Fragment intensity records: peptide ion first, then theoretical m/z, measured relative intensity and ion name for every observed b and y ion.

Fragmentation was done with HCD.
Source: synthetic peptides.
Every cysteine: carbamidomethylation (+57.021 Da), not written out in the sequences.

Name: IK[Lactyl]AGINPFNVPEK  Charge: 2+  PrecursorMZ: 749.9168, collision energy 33
* 1385.742;4 y12
* 1185.626;90 y11
* 1114.589;40 y10
* 1057.568;7 y9
* 944.484;43 y8
* 830.441;57 y7
* 669.393;12 b6
* 586.320;14 y5
* 555.350;5 b5
* 529.287;3 y9(2+)
* 472.277;17 y4
* 442.266;30 b4
* 385.245;28 b3
* 373.208;100 y3
* 314.207;88 b2
* 276.155;11 y2
* 147.113;11 y1

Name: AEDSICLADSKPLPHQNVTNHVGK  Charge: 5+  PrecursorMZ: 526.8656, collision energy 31
* 1440.771;1 y13
* 1133.581;1 y10
* 996.522;3 y9
* 978.026;3 y18(2+)
* 921.484;21 y17(2+)
* 885.966;8 y16(2+)
* 868.464;3 y8
* 828.452;6 y15(2+)
* 789.345;1 b7
* 772.402;4 y21(3+)
* 720.889;14 y13(2+)
* 705.697;43 y19(3+)
* 676.261;1 b6
* 659.323;1 b18(3+)
* 655.352;6 y6
* 652.353;3 y18(3+)
* 615.821;13 y11(2+)
* 614.659;12 y17(3+)
* 590.980;5 y16(3+)
* 588.286;1 b16(3+)
* 567.294;8 y10(2+)
* 554.305;1 y5
* 552.637;3 y15(3+)
* 516.230;4 b5
* 498.765;5 y9(2+)
* 440.262;2 y4
* 316.114;3 b3
* 303.203;6 y3
* 204.134;10 y2
* 201.087;100 b2
* 147.113;15 y1

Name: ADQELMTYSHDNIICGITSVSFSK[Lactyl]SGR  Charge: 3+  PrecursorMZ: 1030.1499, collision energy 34
* 1631.737;15 b14
* 1518.653;25 b13
* 1405.569;22 b12
* 1297.675;34 y12
* 1291.526;3 b11
* 1240.653;9 y11
* 1127.569;100 y10
* 1026.521;61 y9
* 939.489;32 y8
* 840.421;91 y7
* 789.345;3 b7
* 759.830;7 b13(2+)
* 753.389;30 y6
* 703.288;6 b12(2+)
* 688.297;4 b6
* 606.321;20 y5
* 557.257;12 b5
* 519.289;13 y4
* 444.173;15 b4
* 319.172;12 y3
* 315.130;10 b3
* 232.140;5 y2
* 187.071;4 b2
* 175.119;9 y1

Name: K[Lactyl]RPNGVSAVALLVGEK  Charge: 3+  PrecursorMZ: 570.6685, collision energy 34
* 986.588;14 y10
* 899.556;15 y9
* 828.519;38 y8
* 729.451;100 y7
* 658.413;43 y6
* 545.329;44 y5
* 432.245;39 y4
* 357.224;5 b2
* 333.177;28 y3
* 276.155;5 y2
* 147.113;26 y1

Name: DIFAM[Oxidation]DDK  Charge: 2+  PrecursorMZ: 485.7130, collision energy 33
* 742.308;100 y6
* 595.239;58 y5
* 524.202;32 y4
* 377.167;21 y3
* 376.187;5 b3
* 371.657;5 y6(2+)
* 262.140;40 y2
* 229.118;45 b2
* 147.113;17 y1

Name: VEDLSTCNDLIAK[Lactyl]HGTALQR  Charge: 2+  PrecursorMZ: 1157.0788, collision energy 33
* 1508.818;17 y13
* 1279.748;26 y11
* 1166.664;35 y10
* 1053.580;85 y9
* 982.543;46 y8
* 782.427;100 y7
* 645.368;73 y6
* 487.299;14 y4
* 344.145;66 b3
* 303.178;14 y2
* 229.118;29 b2
* 175.119;56 y1

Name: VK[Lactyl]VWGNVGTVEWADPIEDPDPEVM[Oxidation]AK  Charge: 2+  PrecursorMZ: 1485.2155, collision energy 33
* 902.429;89 y8
* 690.349;100 y6
* 399.260;89 b3
* 300.192;93 b2

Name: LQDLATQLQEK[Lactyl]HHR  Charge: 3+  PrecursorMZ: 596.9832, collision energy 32
* 1432.766;1 y11
* 1319.682;11 y10
* 1248.644;13 y9
* 1147.597;13 y8
* 1019.538;27 y7
* 906.454;32 y6
* 838.429;19 y13(2+)
* 807.915;2 b13(2+)
* 778.395;16 y5
* 774.400;100 y12(2+)
* 770.404;2 b7
* 739.386;2 b12(2+)
* 716.886;21 y11(2+)
* 660.344;47 y10(2+)
* 649.353;19 y4
* 642.346;4 b6
* 624.826;51 y9(2+)
* 574.302;21 y8(2+)
* 510.273;9 y7(2+)
* 470.261;2 b4
* 453.731;2 y6(2+)
* 449.237;26 y3
* 357.177;32 b3
* 325.180;3 y4(2+)
* 312.178;42 y2
* 242.150;56 b2
* 225.122;35 y3(2+)
* 175.119;41 y1
* 156.593;1 y2(2+)

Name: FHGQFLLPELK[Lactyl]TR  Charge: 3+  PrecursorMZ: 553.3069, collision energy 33
* 928.546;5 y7
* 843.451;9 b7
* 815.462;100 y6
* 730.367;35 b6
* 718.409;26 y5
* 617.283;28 b5
* 589.367;30 y4
* 476.283;11 y3
* 470.215;10 b4
* 464.777;1 y7(2+)
* 408.235;46 y6(2+)
* 365.687;1 b6(2+)
* 342.156;2 b3
* 309.145;1 b5(2+)
* 295.187;1 y4(2+)
* 285.135;8 b2
* 276.167;4 y2
* 175.119;6 y1

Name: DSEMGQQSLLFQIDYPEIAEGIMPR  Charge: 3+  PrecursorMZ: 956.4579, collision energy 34
* 1631.810;4 y14
* 1503.751;9 y13
* 1390.667;31 y12
* 1275.640;21 y11
* 1236.557;4 b11
* 1112.577;100 y10
* 1089.488;6 b10
* 1015.524;11 y9
* 976.404;4 b9
* 886.482;24 y8
* 863.320;6 b8
* 776.288;3 b7
* 773.397;35 y7
* 702.360;16 y6
* 648.229;4 b6
* 573.318;33 y5
* 556.792;11 y10(2+)
* 516.296;4 y4
* 463.149;4 b4
* 403.212;13 y3
* 332.109;13 b3
* 272.172;29 y2
* 203.066;6 b2
* 175.119;5 y1

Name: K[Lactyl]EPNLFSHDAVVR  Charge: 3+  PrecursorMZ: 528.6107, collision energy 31
* 1310.638;1 b11
* 1043.563;12 y9
* 930.479;99 y8
* 783.411;48 y7
* 696.379;14 y6
* 654.346;3 b5
* 627.833;100 y11(2+)
* 579.307;22 y10(2+)
* 559.320;37 y5
* 541.262;3 b4
* 522.285;7 y9(2+)
* 465.743;14 y8(2+)
* 444.293;29 y4
* 427.219;14 b3
* 401.211;17 b6(2+)
* 392.209;5 y7(2+)
* 348.693;17 y6(2+)
* 330.166;51 b2
* 280.164;4 y5(2+)
* 274.187;12 y2
* 175.119;62 y1

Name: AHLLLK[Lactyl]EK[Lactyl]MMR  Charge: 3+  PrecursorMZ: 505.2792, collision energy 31
* 1208.671;2 b9
* 1079.559;10 y7
* 1077.630;5 b8
* 966.475;24 y6
* 877.514;23 b7
* 766.359;96 y5
* 748.472;29 b6
* 637.316;94 y4
* 596.825;1 y8(2+)
* 548.355;85 b5
* 540.283;4 y7(2+)
* 539.319;3 b8(2+)
* 483.741;17 y6(2+)
* 439.261;11 b7(2+)
* 437.200;100 y3
* 435.271;94 b4
* 383.683;2 y5(2+)
* 374.739;1 b6(2+)
* 322.187;94 b3
* 319.162;15 y4(2+)
* 306.159;57 y2
* 219.104;2 y3(2+)
* 209.103;64 b2
* 175.119;78 y1